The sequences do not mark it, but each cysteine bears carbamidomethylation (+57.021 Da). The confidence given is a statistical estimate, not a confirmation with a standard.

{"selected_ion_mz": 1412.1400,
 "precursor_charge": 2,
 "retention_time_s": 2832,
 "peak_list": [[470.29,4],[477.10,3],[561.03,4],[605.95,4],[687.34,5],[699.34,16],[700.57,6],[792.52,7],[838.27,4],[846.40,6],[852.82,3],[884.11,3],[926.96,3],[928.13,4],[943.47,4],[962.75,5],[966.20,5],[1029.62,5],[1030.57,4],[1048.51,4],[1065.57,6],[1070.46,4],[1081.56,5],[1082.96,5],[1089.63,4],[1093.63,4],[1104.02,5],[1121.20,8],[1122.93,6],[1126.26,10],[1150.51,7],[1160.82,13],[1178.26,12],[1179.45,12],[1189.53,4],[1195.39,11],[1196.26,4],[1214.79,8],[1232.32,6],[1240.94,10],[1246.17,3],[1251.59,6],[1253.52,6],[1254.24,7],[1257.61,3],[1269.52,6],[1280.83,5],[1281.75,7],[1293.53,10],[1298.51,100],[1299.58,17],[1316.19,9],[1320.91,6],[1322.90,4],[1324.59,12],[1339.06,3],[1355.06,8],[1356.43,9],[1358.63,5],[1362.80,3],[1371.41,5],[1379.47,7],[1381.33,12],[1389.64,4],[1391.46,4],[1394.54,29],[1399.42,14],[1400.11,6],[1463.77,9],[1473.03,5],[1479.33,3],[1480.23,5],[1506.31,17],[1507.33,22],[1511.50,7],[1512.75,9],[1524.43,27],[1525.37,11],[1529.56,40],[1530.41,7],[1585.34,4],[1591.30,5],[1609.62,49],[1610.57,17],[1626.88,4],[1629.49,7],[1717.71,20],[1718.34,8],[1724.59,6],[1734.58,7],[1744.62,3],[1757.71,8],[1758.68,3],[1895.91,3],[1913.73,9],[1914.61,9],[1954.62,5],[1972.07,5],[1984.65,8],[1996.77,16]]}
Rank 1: ASGDYDNDCTNPITPLCTQPDQVIK as its M+1 isotope, probability 0.85; alternatively ASGDYDNDCTN[Deamidated]PITPLCTQPDQVIK, probability 0.05
Share of listed intensity explained: 39%
Bonds covered: 7 of 24
Protein match: WD repeat-containing protein 48 (Wdr48, Q8BH57)
Residues: 334-358
Taxon: Mus musculus
Order not shown by the fragments: A1-D8, C9-N11, P15-L16, C17-Q19, P20-K25
Ion assignments under the best match: 699.34 = y6 | 838.27 = b8 | 1070.46 = y9-H2O | 1195.39 = b11-H2O | 1298.51 = y11 | 1299.58 = y11 13C | 1399.42 = y12 | 1506.31 = b14-H2O | 1507.33 = b14-NH3 | 1512.75 = y13 | 1524.43 = b14 | 1525.37 = b14 13C | 1609.62 = y14 | 1610.57 = y14 13C | 1717.71 = b16-NH3 | 1734.58 = b16 | 1984.65 = y17

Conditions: The sample was taken from Mus musculus. Sample details: run type: fraction series; material: testis; extract: phosphopeptides, SCX-IMAC enrichment; fraction: 6. Digestion was done with trypsin. MS/MS on LTQ Orbitrap, fragmentation by CID. Fragment tolerance: 0.5 m/z.